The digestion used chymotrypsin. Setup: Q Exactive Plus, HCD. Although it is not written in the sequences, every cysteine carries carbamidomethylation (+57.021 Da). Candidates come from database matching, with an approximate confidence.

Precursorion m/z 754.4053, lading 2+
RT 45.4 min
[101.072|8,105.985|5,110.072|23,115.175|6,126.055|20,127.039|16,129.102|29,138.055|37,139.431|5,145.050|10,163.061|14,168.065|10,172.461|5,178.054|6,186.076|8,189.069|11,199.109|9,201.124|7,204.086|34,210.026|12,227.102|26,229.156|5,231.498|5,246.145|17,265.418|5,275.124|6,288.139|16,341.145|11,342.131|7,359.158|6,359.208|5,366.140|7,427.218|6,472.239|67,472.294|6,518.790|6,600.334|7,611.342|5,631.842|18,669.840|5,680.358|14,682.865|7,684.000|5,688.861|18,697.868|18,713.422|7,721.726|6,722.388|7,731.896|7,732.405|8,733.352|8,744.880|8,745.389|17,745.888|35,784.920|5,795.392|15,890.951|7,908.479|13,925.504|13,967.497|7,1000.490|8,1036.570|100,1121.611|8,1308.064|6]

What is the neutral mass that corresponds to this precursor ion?
1506.796 Da = 2 × (m/z − 1.00728).

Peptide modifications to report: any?
None to report.

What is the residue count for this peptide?
13 residues.

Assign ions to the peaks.
246.145 = y2 +NL; 472.239 = y4 +PE; 600.334 = y5 +K; 713.422 = y6 +L; 1121.611 = y9 +HRD; 189.069 = b2 +MG; 288.139 = b3 +V; 680.358 = b6 +VHR; 795.392 = b7 +D; 908.479 = b8 +L; 1036.570 = b9 +K; 518.790 = b9++; 631.842 = b11++ +PE; 688.861 = b12++ +N; 745.389 = prec-H2O++; 745.888 = prec-NH3++; 199.109 = int. PE-CO; 227.102 = int. PE; 341.145 = int. PEN; 110.072 = imm(H)

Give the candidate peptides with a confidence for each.
MGVVHRDLKPENL, probability 0.99